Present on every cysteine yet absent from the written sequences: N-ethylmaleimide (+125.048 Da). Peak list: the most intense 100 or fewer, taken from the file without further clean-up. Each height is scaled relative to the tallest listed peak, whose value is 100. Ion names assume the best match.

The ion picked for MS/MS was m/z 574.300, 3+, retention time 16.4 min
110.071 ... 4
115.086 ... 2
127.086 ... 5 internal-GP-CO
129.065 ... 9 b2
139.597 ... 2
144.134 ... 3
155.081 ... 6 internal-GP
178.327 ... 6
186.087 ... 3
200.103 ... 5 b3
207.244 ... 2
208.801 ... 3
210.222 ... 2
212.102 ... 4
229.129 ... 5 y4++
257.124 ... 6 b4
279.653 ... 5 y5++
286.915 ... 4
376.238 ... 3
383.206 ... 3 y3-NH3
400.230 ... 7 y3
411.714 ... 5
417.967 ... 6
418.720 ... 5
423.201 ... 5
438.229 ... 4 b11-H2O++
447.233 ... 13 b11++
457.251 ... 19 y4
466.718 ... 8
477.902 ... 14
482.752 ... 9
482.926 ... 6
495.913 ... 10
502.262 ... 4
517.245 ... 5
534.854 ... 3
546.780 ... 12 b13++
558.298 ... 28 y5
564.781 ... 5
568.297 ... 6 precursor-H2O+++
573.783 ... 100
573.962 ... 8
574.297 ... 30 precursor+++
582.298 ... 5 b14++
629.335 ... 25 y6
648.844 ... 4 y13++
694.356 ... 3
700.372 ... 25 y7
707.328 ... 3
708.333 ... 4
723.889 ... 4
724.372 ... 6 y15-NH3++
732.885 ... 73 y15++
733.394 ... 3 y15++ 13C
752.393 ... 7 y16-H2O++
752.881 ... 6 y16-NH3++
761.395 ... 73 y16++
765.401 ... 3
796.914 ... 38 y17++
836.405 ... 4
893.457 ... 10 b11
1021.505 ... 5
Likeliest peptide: GAAGPARPAGSQAATGPQR (secure)
PTMs: none
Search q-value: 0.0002
Protein match: Pre-mRNA-splicing factor PRP46 (FGENESH: predicted gene_1.361, A0A0K3C7P3)
Position in protein: 70-88
Organism: Rhodotorula toruloides

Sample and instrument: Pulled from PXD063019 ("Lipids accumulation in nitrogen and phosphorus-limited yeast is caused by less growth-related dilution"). Organisms in this study: Yarrowia lipolytica and Rhodotorula toruloides. Conditions of this sample: strain: IFO0880; material: cells; method: label-free data-dependent acquisition, Orbitrap Fusion Lumos. The proteins had been digested by trypsin. Fragmentation was done with HCD.